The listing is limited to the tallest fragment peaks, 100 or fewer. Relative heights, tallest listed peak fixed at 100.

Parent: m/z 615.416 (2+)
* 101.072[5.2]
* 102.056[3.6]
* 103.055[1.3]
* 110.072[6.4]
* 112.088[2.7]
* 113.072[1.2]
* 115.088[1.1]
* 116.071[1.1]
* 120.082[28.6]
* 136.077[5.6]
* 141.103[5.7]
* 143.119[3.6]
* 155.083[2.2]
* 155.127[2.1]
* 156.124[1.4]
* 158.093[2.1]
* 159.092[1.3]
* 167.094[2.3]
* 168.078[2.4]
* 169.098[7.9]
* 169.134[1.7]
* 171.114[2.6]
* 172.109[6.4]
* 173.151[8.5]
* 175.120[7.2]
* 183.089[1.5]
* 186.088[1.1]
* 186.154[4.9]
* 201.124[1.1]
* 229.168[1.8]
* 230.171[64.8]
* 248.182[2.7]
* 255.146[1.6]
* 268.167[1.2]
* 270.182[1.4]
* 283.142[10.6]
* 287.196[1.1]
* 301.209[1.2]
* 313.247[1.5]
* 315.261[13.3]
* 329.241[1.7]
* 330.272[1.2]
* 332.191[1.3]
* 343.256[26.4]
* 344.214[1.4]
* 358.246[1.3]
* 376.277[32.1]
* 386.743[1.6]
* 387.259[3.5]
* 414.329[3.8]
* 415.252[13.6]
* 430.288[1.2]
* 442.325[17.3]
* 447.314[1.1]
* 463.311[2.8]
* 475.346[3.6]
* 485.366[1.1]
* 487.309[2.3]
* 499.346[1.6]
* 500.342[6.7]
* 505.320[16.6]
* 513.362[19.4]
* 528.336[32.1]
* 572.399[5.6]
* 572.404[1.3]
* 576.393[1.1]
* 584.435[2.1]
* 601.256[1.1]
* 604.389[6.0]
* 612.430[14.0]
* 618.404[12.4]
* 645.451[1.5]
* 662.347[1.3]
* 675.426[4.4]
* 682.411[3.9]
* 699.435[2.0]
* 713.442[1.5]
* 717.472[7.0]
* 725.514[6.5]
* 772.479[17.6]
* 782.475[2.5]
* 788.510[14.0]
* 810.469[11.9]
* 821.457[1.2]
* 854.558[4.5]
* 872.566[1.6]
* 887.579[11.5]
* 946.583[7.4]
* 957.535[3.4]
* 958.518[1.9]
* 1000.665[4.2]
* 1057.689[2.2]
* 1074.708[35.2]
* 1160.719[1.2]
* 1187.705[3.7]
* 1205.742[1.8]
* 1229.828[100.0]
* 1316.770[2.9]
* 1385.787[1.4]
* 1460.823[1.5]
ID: [TMT6plex]-LVAVLEK[TMT6plex] [near certain, 99%]
Modified residues: a TMT 6/10/11-plex tag on the N-terminus and a TMT 6/10/11-plex tag on K7 | Monoisotopic mass: 1228.8161 Da | Matched intensity: 52% | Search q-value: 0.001 | Protein: Ribosome-binding ATPase YchF (ychF, Q0K6G9) | Position in protein: 161-167 | Species: Cupriavidus necator | Observed mass: 1228.817 Da | Residues whose order the peaks leave open: none
Identified fragments:
* 102.056 = immonium E
* 230.171 = cleaved tag
* 270.182 = internal VAV
* 315.261 = a1
* 343.256 = b1
* 376.277 = y1
* 414.329 = a2
* 442.325 = b2
* 485.366 = a3
* 487.309 = y2-H2O
* 505.320 = y2
* 513.362 = b3
* 584.435 = a4
* 612.430 = b4
* 618.404 = y3
* 717.472 = y4
* 725.514 = b5
* 788.510 = y5
* 854.558 = b6
* 887.579 = y6
* 1229.828 = parent

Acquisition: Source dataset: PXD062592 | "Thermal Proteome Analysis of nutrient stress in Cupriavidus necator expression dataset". Biological source: Cupriavidus necator H16. Sample conditions: strain: H16; material: cells. Proteins were cut into peptides with trypsin. Instrument of acquisition: Q Exactive. These are deconvoluted peaks, so an ion of higher charge, the precursor included, can appear at its 1+ m/z.